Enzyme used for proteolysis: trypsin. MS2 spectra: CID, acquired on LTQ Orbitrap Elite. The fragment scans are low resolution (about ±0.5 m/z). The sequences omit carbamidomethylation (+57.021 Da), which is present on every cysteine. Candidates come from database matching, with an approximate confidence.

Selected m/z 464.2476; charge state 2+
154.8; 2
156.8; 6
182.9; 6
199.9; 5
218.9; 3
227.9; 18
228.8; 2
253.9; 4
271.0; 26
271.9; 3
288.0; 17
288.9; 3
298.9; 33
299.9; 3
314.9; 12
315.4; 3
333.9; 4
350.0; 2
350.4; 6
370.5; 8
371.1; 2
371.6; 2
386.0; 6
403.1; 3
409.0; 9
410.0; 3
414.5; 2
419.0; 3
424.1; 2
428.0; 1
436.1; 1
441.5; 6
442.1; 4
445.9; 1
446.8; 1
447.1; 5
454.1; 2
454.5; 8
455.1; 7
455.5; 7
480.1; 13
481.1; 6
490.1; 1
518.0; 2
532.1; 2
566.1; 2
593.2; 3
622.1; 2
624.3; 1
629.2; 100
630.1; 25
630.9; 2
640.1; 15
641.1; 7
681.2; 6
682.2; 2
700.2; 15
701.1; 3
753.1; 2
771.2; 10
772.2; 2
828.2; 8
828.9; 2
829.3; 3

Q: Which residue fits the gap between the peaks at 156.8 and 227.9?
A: Observed difference: 71.1. Matching residue: alanine (A). Residue mass: 71.0.

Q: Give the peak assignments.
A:
y(2) +IR 288.0
y(3) +D 403.1
y(4) +E 532.1
y(5) +P 629.2
y(5)^2+ 314.9
y(6) +A 700.2
y(7) +A 771.2
y(8) +G 828.2
b(2) +VG 156.8
b(3) +A 227.9
b(4) +A 298.9
b(7) +PED 640.1
b(7)-H2O 622.1
a(3) 199.9
y(2)-NH3 or a(4) 271.0
parent-H2O^2+ 455.1
y(5) isotope 630.1
b(7) isotope 641.1
y(6) isotope 701.1
y(7) isotope 772.2

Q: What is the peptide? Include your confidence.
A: VGAAPEDIR
How sure: 99%

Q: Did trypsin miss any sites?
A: None were missed.